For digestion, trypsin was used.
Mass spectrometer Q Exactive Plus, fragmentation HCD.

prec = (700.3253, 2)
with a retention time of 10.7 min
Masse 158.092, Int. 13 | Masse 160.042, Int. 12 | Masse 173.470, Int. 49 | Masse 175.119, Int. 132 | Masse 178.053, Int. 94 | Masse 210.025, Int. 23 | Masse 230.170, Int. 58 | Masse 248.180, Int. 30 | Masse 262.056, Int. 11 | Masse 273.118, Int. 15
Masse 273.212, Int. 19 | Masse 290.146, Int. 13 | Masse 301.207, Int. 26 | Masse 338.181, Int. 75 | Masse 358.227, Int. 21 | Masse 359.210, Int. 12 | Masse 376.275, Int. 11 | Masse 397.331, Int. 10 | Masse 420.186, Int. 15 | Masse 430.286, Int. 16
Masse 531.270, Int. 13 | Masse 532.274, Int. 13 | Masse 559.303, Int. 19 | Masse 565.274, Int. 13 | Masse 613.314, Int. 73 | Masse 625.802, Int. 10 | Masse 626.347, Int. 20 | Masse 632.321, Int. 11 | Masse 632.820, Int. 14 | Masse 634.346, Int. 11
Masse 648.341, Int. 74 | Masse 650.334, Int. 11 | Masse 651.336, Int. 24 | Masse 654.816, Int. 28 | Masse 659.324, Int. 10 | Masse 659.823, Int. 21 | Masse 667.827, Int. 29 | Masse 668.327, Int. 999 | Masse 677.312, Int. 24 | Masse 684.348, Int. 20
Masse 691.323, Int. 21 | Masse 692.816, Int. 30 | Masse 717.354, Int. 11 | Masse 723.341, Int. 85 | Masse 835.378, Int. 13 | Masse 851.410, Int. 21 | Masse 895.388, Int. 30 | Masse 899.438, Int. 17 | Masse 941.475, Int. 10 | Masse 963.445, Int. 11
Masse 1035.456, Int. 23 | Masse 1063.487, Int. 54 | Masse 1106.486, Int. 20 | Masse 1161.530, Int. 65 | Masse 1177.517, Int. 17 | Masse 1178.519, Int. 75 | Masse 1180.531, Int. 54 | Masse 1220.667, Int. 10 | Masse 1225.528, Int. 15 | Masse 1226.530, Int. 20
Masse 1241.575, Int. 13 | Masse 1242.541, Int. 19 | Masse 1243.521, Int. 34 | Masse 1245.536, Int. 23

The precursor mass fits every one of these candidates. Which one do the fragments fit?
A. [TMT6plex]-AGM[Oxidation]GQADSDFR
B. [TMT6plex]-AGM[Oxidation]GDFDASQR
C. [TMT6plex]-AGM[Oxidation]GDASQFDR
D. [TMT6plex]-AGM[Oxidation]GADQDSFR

C fits best. How many b and y ions does each candidate match? 6 for A, 7 for B, 11 for C and 5 for D.

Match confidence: very high
Assigned peaks:
| m/z | ion |
|---|---|
| 158.092 | y1-17 |
| 175.119 | y1 |
| 230.170 | cleaved tag |
| 273.118 | y2-17 |
| 273.212 | a1 |
| 290.146 | y2 |
| 301.207 | b1 |
| 358.227 | b2 |
| 420.186 | y3-17 |
| 565.274 | y4 |
| 613.314 | b5-64 |
| 668.327 | precursor-64^2 |
| 677.312 | b5 |
| 684.348 | b6-64 |
| 691.323 | precursor-18^2 |
| 723.341 | y6 |
| 835.378 | b7 |
| 895.388 | y8 |
| 899.438 | b8-64 |
| 963.445 | b8 |
| 1161.530 | b10-64 |
| 1225.528 | b10 |
| 1226.530 | b10 13C |